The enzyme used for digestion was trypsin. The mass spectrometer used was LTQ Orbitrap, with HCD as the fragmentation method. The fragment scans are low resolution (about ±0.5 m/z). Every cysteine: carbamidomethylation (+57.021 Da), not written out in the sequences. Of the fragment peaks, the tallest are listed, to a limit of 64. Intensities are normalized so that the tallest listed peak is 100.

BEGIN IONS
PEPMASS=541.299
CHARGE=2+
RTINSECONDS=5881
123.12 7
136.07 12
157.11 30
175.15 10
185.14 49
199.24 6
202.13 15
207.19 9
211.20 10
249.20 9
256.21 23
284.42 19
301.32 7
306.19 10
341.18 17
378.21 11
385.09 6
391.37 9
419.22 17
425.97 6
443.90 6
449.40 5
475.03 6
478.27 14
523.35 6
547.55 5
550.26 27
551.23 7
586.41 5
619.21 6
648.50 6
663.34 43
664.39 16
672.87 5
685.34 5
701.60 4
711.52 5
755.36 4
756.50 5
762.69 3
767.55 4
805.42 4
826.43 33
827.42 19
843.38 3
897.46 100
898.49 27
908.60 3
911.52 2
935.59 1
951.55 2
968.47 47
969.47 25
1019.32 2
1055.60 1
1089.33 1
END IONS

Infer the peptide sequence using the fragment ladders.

The precursor sits at m/z 541.299 with charge 2+, so the neutral mass is 1080.583 Da.

y series, reading in from the C-terminus, initial value water plus a proton (19.018):
y1 175.15: +156.13 = R
y2 306.19: +131.04 = M
y4 550.26: +244.07 = a mass that would fit D + E, or F + P, or L/I + M, or M(+15.99) + P
y5 663.34: +113.08 = L/I
y6 826.43: +163.09 = Y
y7 897.46: +71.03 = A
y8 968.47: +71.01 = A
From the last y ion to the intact peptide (MH+): 113.12 = L/I

b-ion ladder, read starting at the N-terminus, from a single proton (1.007):
b2 185.14: +184.13 = a mass that would fit A + L/I, or P + S
b3 256.21: +71.07 = A

Together the steps give LAAYL<gap 244.07>MR, with each open stretch written as its mass. Read L as L or I.

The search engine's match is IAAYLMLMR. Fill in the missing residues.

- ML: calculated 244.125, observed 244.07
The whole peptide comes to 1080.582 Da, against 1080.583 measured.

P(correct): 99%
Annotated peaks: 136.07 (imm Y); 157.11 (a2 or y1-H2O); 175.15 (y1); 185.14 (b2); 256.21 (b3); 306.19 (y2); 419.22 (y3 or b4); 449.40 (y7(2+)); 550.26 (y4); 551.23 (y4 13C); 663.34 (y5); 664.39 (y5 13C); 826.43 (y6); 827.42 (y6 13C); 897.46 (y7); 898.49 (y7 13C); 951.55 (y8-NH3); 968.47 (y8); 969.47 (y8 13C)